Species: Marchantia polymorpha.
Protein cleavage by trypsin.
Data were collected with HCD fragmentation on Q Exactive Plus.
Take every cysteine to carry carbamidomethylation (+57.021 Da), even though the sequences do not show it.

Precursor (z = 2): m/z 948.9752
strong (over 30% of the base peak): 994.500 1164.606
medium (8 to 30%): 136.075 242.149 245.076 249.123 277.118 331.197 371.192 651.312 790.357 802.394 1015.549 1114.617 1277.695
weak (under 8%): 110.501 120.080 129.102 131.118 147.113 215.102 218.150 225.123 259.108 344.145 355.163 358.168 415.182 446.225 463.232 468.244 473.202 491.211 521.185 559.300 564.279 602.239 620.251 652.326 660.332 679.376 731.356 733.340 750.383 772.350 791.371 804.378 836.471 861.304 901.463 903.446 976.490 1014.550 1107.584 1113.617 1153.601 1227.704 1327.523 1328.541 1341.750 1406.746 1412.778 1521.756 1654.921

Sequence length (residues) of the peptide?
17 residues in total.

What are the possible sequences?
#1 EFVDELGIPFVSTQMGK, 0.99

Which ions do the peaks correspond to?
{"y9+": 994.500, "y11+": 1164.606, "b2+": 277.118, "y6+": 651.312, "b7+": 790.357, "y12+": 1277.695, "a2+": 249.123, "y15-NH3++": 802.394, "int. DE": 245.076, "y10+": 1107.584, "b4-H2O+": 473.202, "y5+": 564.279, "y14+": 1521.756, "b4+": 491.211, "b5-H2O+": 602.239, "y1+": 147.113, "y7+": 750.383, "y4+": 463.232, "int. VDE": 344.145, "b8+": 903.446, "int. DELG": 415.182, "b7-H2O+": 772.350, "int. PFVSTQ": 660.332, "F immonium": 120.080, "b5+": 620.251, "int. VD": 215.102, "b2-H2O+": 259.108, "b6+": 733.340, "y13+": 1406.746, "y1-H2O+": 129.102, "y9-H2O+": 976.490}
Probable co-eluting peptide: LQELANLVLVAGDIDPSK [z=2] - b2+ 242.149, y3+ 331.197, b3+ 371.192, y4+ 446.225, y7+ 731.356, y9+ 901.463, y10+ 1014.550, y11+ 1113.617